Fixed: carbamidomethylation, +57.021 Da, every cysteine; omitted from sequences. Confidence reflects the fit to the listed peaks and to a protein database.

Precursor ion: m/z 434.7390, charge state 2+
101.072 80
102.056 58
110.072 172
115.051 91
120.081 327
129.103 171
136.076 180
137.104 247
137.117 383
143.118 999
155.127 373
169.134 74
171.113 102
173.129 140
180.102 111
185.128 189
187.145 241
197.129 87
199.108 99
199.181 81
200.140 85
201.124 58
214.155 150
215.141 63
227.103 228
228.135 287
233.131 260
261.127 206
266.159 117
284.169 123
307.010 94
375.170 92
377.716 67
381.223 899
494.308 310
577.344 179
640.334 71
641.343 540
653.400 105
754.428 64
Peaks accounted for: [(155.127, "y1"), (284.169, "y2"), (381.223, "y3"), (494.308, "y4"), (641.343, "y5"), (754.428, "y6"), (377.716, "y6(2+)"), (115.051, "b2"), (228.135, "b3"), (375.170, "b4"), (137.117, "y1-H2O"), (266.159, "y2-H2O"), (577.344, "y5-CH4SO"), (200.140, "a3"), (102.056, "immonium E")]
First choice: GGIM[+15.9949]LPEK[+8.0142] [0.99]
Molecular formula: C31[13C]6H65N7[15N]2O12S
Calculated mass: 867.4615 Da
Precursor mass error: +2.2 ppm
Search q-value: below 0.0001
Protein: 10 kDa heat shock protein, mitochondrial (HSPE1, P61604)
Location: 29-36
Measured neutral mass: 867.463 Da

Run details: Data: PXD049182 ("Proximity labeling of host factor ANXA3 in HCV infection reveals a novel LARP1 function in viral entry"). The protease here was trypsin. Instrument: Q Exactive; fragmentation: HCD.